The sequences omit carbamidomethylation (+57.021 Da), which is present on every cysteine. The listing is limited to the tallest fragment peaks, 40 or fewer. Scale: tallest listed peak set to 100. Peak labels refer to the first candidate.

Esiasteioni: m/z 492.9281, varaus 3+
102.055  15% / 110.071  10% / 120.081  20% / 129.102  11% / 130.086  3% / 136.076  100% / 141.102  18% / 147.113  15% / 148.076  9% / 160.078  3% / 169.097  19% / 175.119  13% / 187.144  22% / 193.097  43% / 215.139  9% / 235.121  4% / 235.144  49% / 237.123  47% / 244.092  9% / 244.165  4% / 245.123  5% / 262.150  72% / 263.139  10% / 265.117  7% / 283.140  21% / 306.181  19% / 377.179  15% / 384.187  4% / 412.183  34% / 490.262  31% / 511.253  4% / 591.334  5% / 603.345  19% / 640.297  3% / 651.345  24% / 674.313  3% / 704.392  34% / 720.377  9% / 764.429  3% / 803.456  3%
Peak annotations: y1 = 175.119 | y2 = 262.150 | y3 = 377.179 | y4 = 490.262 | y5 = 603.345 | y6 = 704.392 | y7 = 803.456 | b2 = 263.139 | b6 = 674.313 | y2-NH3 = 245.123 | y4-NH3(2+) = 237.123 | a2 = 235.144 | int. PA-CO = 141.102 | int. PA = 169.097 | int. TL-CO = 187.144 | int. TL = 215.139 | int. NE = 244.092 | int. PAN = 283.140 | int. PANE = 412.183 | int. PANEV = 511.253 | Imm-E = 102.055 | Imm-Y = 136.076
Potential peptides:
1. VYPANEVTLLDSR	confident
PTMs: none
Formula: C65H105N17O22
Share of listed intensity explained: 74%
Cleavages seen: 8 of 12
Protein match: Ephrin type-A receptor 4 (EPHA4, P54764)
Protein positions: 25-37
Measured neutral mass: 1475.762 Da
Residues whose order the peaks leave open: V1-Y2, P3-E6

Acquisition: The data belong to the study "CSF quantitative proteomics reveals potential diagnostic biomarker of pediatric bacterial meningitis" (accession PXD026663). organism=Homo sapiens. Experimental condition: material: cerebrospinal fluid. Digest: trypsin. The mass spectrometer used for acquisition was Q Exactive. Processing: isotope clusters collapsed and converted to charge 1; other peaks left as measured.